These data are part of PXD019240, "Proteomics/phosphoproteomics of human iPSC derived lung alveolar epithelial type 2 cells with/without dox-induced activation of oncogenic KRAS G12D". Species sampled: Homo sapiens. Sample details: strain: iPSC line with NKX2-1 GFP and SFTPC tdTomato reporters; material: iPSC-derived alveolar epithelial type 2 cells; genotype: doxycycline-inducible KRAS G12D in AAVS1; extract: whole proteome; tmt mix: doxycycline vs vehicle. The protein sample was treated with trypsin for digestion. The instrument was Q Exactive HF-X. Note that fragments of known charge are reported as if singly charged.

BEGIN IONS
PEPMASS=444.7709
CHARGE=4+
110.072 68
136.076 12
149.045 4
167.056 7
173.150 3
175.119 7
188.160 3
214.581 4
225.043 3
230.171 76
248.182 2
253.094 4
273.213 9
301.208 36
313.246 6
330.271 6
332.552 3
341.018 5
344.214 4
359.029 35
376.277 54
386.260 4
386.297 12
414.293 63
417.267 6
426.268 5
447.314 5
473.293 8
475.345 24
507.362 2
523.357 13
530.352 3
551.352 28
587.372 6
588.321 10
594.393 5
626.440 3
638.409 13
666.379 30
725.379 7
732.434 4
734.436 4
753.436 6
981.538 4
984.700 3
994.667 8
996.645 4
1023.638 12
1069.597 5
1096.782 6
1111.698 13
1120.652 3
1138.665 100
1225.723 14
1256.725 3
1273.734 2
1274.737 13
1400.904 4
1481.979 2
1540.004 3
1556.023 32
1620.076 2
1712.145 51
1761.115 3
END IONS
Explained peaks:
110.072: Imm-H
136.076: Imm-Y
230.171: tag ion
253.094: HD internal
273.213: a1
301.208: b1
376.277: y1
386.297: a2
414.293: b2
473.293: DK(+229.16) internal
475.345: y2
523.357: a3
551.352: b3
588.321: DK(+229.16)D internal
638.409: y3
666.379: b4
725.379: HDK(+229.16)D internal
753.436: y4
1023.638: b5
1120.652: b6-H2O
1138.665: b6
1225.723: y6
Peptide: (+229.16)-AIHDK(+229.16)DYVK(+229.16)
Reliability: very strong, 99%
Calculated monoisotopic mass: 1775.0550 Da
Share of listed intensity explained: 67%
Cleavages seen: 8 of 8
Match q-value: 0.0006
From protein: Alpha-aminoadipic semialdehyde synthase, mitochondrial (AASS, Q9UDR5)
Species: Homo sapiens
Residues the ladder does not order: none